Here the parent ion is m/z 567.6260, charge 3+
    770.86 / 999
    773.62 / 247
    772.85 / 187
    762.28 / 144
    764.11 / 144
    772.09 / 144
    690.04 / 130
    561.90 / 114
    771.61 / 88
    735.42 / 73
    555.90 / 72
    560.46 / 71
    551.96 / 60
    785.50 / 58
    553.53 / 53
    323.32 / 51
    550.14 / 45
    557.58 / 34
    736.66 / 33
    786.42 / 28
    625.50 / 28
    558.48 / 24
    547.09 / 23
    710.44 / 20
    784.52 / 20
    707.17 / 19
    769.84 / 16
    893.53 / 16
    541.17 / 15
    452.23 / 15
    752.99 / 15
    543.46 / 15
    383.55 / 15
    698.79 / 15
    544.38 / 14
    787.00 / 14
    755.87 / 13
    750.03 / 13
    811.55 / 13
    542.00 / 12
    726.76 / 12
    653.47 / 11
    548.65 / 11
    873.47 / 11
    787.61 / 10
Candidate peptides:
- [+304.2071]-FGGSGTSSRPSSNR, probability 80%
Neutral mass: 1699.856 Da
Marked peaks: 560.46 = y_5, 710.44 = b_5, 764.11 = b_13++, 561.90 = prec-H2O+++

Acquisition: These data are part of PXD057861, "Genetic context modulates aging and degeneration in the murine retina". The specimen is from Mus musculus. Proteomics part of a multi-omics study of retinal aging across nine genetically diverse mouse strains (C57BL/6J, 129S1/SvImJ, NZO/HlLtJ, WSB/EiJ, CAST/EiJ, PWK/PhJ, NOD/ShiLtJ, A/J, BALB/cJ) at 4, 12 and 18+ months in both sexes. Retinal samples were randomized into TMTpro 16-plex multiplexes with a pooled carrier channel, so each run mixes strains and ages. Enzyme used for proteolysis: trypsin. Tandem mass spectra were obtained on Orbitrap Eclipse by means of CID fragmentation. Low-resolution MS/MS; allow 0.5 m/z on fragment masses.